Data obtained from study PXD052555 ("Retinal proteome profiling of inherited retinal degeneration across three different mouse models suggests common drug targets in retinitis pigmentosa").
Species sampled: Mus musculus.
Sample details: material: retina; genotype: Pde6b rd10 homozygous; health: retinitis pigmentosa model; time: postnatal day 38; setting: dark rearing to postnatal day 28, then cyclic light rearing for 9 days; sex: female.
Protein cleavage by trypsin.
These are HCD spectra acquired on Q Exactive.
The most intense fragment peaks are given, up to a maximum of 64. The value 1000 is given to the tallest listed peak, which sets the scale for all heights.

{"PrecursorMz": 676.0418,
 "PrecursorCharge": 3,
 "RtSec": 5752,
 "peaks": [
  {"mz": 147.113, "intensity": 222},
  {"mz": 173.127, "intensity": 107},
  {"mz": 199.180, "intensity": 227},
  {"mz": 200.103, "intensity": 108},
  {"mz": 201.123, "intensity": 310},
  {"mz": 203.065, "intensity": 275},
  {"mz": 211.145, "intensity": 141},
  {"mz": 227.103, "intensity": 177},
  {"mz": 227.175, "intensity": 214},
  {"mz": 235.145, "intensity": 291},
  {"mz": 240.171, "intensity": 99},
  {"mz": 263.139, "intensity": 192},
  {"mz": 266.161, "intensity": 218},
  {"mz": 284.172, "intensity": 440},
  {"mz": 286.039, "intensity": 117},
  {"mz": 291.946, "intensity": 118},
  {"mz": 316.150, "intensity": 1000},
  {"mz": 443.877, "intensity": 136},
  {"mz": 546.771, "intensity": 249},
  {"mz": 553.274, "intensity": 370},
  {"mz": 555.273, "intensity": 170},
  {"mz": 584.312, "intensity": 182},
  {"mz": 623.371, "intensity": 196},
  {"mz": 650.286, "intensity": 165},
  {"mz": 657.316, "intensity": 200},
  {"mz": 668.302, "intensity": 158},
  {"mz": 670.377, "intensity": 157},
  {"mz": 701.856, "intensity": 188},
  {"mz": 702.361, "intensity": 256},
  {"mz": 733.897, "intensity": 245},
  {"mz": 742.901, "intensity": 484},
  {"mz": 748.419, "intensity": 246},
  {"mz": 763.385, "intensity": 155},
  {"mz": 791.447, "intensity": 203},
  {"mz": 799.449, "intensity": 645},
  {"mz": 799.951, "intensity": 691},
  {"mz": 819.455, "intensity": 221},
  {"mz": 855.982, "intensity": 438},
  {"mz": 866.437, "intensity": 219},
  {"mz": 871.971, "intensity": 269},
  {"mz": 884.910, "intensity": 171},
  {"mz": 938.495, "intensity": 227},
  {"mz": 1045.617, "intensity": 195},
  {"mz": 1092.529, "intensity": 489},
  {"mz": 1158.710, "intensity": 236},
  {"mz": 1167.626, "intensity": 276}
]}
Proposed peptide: SDILLSLRPLHIDGPDHK - 0.99
Modifications: none
Calculated mass: 2025.1007 Da
Error: +1.4 ppm
Matched intensity: 60%
Bond coverage: 10 of 17
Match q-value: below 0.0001
Protein match: Beta-crystallin B3 (Crybb3, Q9JJU9)
Location: 98-115
Species: Mus musculus
Interpreted peaks:
* 147.113 = y1
* 284.172 = y2
* 200.103 = y3²⁺
* 553.274 = y5
* 668.302 = y6
* 742.901 = y13²⁺
* 799.449 = y14²⁺
* 855.982 = y15²⁺
* 203.065 = b2
* 316.150 = b3
* 623.371 = b11²⁺
* 871.971 = b16²⁺
* 266.161 = y2-H2O
* 650.286 = y6-H2O
* 763.385 = y7-H2O
* 733.897 = y13-H2O²⁺
* 670.377 = prec-NH3³⁺
* 173.127 = internal LS-CO
* 199.180 = internal IL-CO
* 201.123 = internal LS
* 211.145 = internal PL
* 227.175 = internal IL
* 799.951 = y14²⁺ M+1